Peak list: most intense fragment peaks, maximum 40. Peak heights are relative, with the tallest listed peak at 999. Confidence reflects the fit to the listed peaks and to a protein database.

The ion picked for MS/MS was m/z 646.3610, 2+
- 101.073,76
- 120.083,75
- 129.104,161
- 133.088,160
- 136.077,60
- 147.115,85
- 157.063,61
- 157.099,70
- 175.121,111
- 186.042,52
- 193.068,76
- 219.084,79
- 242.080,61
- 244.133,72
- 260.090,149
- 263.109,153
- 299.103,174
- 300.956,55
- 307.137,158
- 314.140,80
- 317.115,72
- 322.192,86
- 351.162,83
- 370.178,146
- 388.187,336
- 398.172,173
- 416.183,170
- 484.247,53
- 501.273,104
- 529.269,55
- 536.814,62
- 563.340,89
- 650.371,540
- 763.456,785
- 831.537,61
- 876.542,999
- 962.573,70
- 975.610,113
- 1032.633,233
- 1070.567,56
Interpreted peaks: 175.12 = y1 +R; 322.19 = y2 +F; 563.34 = y4 +QI; 650.37 = y5 +S; 763.46 = y6 +L; 876.54 = y7 +I; 975.61 = y8 +V; 1032.63 = y9 +G; 260.09 = b3 +GN(+0.98)S; 317.12 = b4 +G; 416.18 = b5 +V; 529.27 = b6 +I; 242.08 = b3-H2O; 299.10 = b4-H2O; 398.17 = b5-H2O; 388.19 = a5; 501.27 = a6; 129.10 = internal GV-CO; 157.10 = internal GV; 244.13 = internal SGV; 101.07 = imm. Q; 120.08 = imm. F
Interpretation: GN(+0.98)SGVILSQIFR
Probability correct: 90%
Other possibilities: GN(+0.98)SGVILSQLFR (prob. 5%)
Leucine and isoleucine cannot be told apart here.
Mass error: +11.0 ppm | Matched intensity: 75% | Cleavages seen: 8 of 11 | Order taken from the database: G1-S3, Q9-I10

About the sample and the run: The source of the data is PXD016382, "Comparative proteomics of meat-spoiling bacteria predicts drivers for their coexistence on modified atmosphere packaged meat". Cells lysed in 8 M urea by bead beating, reduced (DTT), alkylated (chloroacetamide), trypsin digested, desalted; nanoLC C18 50 min gradient on Q Exactive HF-X, DDA, HCD, positive mode, label-free quantification. The sample: material: bacterial cells; medium: meat simulation medium; time: exponential growth phase. Peptides were generated by digestion with trypsin. Mass spectrometer: Q Exactive HF-X. Fragmentation method: HCD.